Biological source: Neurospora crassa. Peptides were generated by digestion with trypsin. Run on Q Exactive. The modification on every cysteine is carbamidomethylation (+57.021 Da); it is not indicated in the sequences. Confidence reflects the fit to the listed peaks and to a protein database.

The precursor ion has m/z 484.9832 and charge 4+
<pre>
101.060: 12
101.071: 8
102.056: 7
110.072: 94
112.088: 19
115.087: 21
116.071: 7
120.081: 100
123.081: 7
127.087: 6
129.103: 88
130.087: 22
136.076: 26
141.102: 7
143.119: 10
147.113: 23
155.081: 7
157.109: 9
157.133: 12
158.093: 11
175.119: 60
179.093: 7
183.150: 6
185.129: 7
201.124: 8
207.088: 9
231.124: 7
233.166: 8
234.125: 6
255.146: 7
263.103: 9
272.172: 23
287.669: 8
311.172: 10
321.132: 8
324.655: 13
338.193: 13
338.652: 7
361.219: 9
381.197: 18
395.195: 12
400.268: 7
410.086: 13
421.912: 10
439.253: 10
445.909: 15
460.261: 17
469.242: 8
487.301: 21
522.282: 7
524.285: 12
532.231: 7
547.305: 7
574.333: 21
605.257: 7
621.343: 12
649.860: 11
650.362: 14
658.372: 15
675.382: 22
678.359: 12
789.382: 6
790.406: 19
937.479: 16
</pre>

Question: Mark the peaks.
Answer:
mz,ion
175.119,y1
272.172,y2
400.268,y3
487.301,y4
574.333,y5
287.669,y5++
675.382,y6
338.193,y6++
790.406,y7
937.479,y8
469.242,y8++
185.129,b2
157.109,y1-H2O
158.093,y1-NH3
255.146,y2-NH3
789.382,b7-H3PO4
395.195,b7-H3PO4++
157.133,a2
263.103,internal FD
110.072,immonium H
112.088,immonium R-NH3
120.081,immonium F

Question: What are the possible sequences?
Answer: LAS[+79.9663]HHNFIFDTSSKPR, firm, 99%

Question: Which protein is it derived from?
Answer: Transmembrane protein (NCU04545, Q7RWG3), residues 118 to 133.

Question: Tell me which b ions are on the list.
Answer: b2.